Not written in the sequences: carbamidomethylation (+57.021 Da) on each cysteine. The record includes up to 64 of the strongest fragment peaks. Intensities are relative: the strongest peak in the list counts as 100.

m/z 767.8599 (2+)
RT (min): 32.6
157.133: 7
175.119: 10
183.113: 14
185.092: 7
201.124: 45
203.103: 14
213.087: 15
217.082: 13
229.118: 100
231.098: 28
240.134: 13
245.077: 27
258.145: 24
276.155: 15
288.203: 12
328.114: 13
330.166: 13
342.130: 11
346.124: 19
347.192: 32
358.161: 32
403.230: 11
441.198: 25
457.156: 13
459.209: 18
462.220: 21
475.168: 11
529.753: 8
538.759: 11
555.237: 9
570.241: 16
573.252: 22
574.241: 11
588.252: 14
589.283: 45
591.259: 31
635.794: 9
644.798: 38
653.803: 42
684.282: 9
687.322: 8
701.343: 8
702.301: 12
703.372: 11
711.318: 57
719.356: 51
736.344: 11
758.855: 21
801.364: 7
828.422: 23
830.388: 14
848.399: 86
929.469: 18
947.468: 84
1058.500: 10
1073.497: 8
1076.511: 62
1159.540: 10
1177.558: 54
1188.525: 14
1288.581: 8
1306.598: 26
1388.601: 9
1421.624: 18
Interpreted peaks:
y2 +EK: 276.155
y3 +A: 347.192
y4 +D: 462.220
y5 +E: 591.259
y6 +K: 719.356
y7 +E: 848.399
y8 +V: 947.468
y9 +E: 1076.511
y9++: 538.759
y10 +T: 1177.558
y10++: 589.283
y11 +E: 1306.598
y11++: 653.803
y12 +D: 1421.624
y12++: 711.318
b2 +LD: 229.118
b3 +E: 358.161
b4 +T: 459.209
b5 +E: 588.252
b6 +V: 687.322
b9 +EKE: 1073.497
b10 +D: 1188.525
b12 +AE: 1388.601
y2-H2O: 258.145
y5-H2O: 573.252
y5-NH3: 574.241
y6-H2O: 701.343
y7-H2O: 830.388
y9-H2O: 1058.500
y9-H2O++: 529.753
y10-H2O: 1159.540
y11-H2O: 1288.581
y11-H2O++: 644.798
b4-H2O: 441.198
b5-H2O: 570.241
a2: 201.124
a3: 330.166
prec-H2O++: 758.855
ET-CO internal: 203.103
ET-H2O internal: 213.087
DE-CO internal: 217.082
ET internal: 231.098
DE internal: 245.077
DET-H2O internal: 328.114
DET internal: 346.124
DETE internal: 475.168
Best hit: LDETEVEKEDAEK [very strong, 99%]
Modified residues: none
Molecular formula: C63H103N15O29
Theoretical neutral mass: 1533.7046 Da
Share of listed intensity explained: 86%
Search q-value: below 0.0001
Source protein: Myosin heavy chain (EHI_110180, C4LU72)
Taxon: Entamoeba histolytica
Precursor neutral mass: 1533.705 Da
Residues whose order the peaks leave open: none

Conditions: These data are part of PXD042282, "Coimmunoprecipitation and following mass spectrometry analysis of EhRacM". The sample under study is from Entamoeba histolytica HM-1:IMSS. Conditions of this sample: strain: HM-1:IMSS; material: trophozoites; genotype: empty vector (pEhEx-HA mock); treatment: DSP crosslinking; medium: BIS medium; extract: anti-HA co-immunoprecipitation eluate. The proteins were cleaved with trypsin. Instrument = Orbitrap Fusion Lumos.